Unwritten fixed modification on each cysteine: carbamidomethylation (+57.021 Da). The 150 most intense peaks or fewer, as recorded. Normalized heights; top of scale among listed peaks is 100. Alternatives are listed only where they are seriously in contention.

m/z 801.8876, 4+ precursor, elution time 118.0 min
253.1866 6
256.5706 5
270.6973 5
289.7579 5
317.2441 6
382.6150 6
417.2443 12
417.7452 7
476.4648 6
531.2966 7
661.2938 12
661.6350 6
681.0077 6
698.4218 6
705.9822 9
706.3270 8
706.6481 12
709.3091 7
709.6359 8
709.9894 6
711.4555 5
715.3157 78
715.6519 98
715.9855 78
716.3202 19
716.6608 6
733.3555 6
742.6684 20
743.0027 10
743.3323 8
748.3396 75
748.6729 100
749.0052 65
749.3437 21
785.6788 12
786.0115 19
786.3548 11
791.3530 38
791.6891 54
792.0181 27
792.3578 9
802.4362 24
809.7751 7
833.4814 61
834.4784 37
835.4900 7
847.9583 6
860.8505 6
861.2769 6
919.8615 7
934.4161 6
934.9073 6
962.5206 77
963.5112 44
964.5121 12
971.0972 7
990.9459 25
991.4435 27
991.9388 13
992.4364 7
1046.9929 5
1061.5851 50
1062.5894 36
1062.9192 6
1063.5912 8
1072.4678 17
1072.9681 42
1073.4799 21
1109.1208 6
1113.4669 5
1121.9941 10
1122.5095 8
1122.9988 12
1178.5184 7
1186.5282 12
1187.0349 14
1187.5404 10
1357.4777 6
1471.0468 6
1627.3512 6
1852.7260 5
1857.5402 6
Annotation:
833.4814,y7
417.2443,y7^2
962.5206,y8
1061.5851,y9
531.2966,y9^2
990.9459,b18^2
1072.4678,b19^2
715.3157,b19^3
1121.9941,b20^2
748.3396,b20^3
1186.5282,b21^2
791.3530,b21^3
417.7452,y7^2+i
715.6519,b19^3+i
715.9855,b19^3+2i
716.3202,b19^3+3i
748.6729,b20^3+i
749.0052,b20^3+2i
749.3437,b20^3+3i
791.6891,b21^3+i
792.0181,b21^3+2i
792.3578,b21^3+3i
834.4784,y7+i
991.4435,b18^2+i
991.9388,b18^2+2i
992.4364,b18^2+3i
1062.5894,y9+i
1063.5912,y9+2i
1072.9681,b19^2+i
1187.0349,b21^2+i
1187.5404,b21^2+2i
Ranked matches:
#1 QTSRVPLAHPEDMDSSDNYVEPLDTIFK (prob. 60%)
Precursor neutral mass: 3203.521 Da

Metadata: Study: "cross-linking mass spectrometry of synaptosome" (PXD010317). Sample: Mus musculus. Conditions of this sample: run type: fraction series; strain: C57BL/6; material: cerebellum; extract: synaptosome fraction; treatment: DSSO cross-linking; fraction: SCX fraction 17. The digest was prepared with trypsin. Spectra were recorded on LTQ Orbitrap Elite using CID fragmentation.